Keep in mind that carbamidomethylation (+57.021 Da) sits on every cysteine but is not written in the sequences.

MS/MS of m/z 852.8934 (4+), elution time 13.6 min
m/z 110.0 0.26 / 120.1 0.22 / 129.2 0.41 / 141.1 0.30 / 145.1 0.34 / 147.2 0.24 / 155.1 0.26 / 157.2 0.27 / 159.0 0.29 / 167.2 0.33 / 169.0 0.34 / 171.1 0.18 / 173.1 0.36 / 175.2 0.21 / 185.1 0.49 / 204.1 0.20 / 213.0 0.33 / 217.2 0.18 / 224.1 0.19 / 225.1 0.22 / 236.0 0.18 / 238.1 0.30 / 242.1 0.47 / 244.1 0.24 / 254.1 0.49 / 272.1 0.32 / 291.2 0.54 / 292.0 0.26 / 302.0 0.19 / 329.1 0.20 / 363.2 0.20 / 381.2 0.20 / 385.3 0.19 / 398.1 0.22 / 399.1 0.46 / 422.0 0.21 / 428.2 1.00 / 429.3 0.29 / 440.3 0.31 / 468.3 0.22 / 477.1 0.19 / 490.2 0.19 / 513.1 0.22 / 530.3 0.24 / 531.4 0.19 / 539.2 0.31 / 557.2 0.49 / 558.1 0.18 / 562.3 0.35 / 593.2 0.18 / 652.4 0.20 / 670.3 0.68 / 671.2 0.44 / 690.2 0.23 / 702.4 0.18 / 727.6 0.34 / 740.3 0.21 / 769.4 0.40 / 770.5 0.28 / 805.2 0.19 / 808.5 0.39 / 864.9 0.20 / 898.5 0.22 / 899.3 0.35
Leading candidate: ATSSSNPSSPAPDWYKDFVTDADAEVLEHSGK
Confidence in the match: very likely
Molecular formula: C148H218N38O55
Calculated mass: 3407.5430 Da
Bond coverage: 9 of 31
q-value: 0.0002
Measured neutral mass: 3407.544 Da
Order not fixed by the main ion series: A1-T2, S3-A24
Peak assignments: 110.0 immonium H | 120.1 immonium F | 129.2 y1-18 | 145.1 a2 | 147.2 y1 | 155.1 b2-18 | 159.0 immonium W | 173.1 b2 | 204.1 y2 | 242.1 b3-18 | 291.2 y3 | 329.1 b4-18 | 385.3 y7(2+) | 428.2 y4 | 429.3 y4+i | 530.3 b6-18 | 557.2 y5 | 558.1 y5+i | 670.3 y6 | 769.4 y7 | 898.5 y8

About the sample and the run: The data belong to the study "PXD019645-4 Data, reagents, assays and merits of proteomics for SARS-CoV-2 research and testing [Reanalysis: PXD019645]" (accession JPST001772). Proteins were subjected to digestion with trypsin. These spectra were measured on Orbitrap Fusion Lumos. MS2 resolution: low (0.5 m/z tolerance).